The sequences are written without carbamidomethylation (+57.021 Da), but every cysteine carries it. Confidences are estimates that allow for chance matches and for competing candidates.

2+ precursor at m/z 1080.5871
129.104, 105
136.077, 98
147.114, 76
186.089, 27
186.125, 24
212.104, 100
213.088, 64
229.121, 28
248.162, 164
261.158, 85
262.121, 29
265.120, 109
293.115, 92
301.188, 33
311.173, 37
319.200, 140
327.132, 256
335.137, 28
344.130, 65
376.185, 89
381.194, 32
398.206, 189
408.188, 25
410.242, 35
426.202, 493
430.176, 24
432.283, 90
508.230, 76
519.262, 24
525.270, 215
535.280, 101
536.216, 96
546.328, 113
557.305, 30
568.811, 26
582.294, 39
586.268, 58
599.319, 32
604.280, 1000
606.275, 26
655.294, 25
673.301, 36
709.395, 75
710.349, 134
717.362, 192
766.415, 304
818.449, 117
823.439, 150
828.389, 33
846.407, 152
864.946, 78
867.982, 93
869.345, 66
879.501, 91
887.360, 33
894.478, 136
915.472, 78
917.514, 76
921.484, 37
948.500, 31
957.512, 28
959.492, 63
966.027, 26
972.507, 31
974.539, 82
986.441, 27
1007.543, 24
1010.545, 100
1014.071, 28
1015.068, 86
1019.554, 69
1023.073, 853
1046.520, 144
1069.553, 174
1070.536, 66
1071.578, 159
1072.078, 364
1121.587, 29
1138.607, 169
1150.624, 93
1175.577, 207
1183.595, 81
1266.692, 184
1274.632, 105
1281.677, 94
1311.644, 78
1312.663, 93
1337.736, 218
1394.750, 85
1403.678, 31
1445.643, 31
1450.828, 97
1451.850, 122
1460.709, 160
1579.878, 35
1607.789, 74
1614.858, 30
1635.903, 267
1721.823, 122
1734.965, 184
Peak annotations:
147.114 → y_1 +K
248.162 → y_2 +T
319.200 → y_3 +A
432.283 → y_4 +L
546.328 → y_5 +N
709.395 → y_6 +Y
766.415 → y_7 +G
879.501 → y_8 +I
1010.545 → y_9 +M
1138.607 → y_10 +Q
1266.692 → y_11 +K
1337.736 → y_12 +A
1450.828 → y_13 +L
1635.903 → y_15 +GQ
818.449 → y_15++
1734.965 → y_16 +V
867.982 → y_16++
917.514 → y_17++ +V
974.539 → y_18++ +N
1023.073 → y_19++ +P
213.088 → b_2 +DP
327.132 → b_3 +N
426.202 → b_4 +V
525.270 → b_5 +V
582.294 → b_6 +G
710.349 → b_7 +Q
823.439 → b_8 +L
894.478 → b_9 +A
1150.624 → b_11 +KQ
1281.677 → b_12 +M
1394.750 → b_13 +I
1614.858 → b_15 +GY
864.946 → b_16++ +N
921.484 → b_17++ +L
1007.543 → b_19++ +AT
129.104 → y_1-H2O
301.188 → y_3-H2O
1121.587 → y_10-NH3
966.027 → y_18-NH3++
1014.071 → y_19-H2O++
408.188 → b_4-H2O
948.500 → b_18-NH3++
398.206 → a_4
1071.578 → p-H2O++
1072.078 → p-NH3++
186.089 → internal-GQ
212.104 → internal-PN
311.173 → internal-PNV
335.137 → internal-GYN
410.242 → internal-PNVV
136.077 → imm(Y)
Match: DPNVVGQLAKQMIGYNLATK
Confidence: 99%
Other candidates: none
Modifications: none
Precursor mass error: +8.7 ppm
Share of listed intensity explained: 60%
Bonds covered: 19 of 19
Source protein: Succinate--CoA ligase [GDP-forming] subunit beta, mitochondrial (SUCLG2, Q96I99)
Taxon: Homo sapiens
Observed mass: 2159.160 Da
Stretches of unproven order: none

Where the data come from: Organism of origin: Homo sapiens. Cleaved with trypsin. Fragmentation mode: HCD.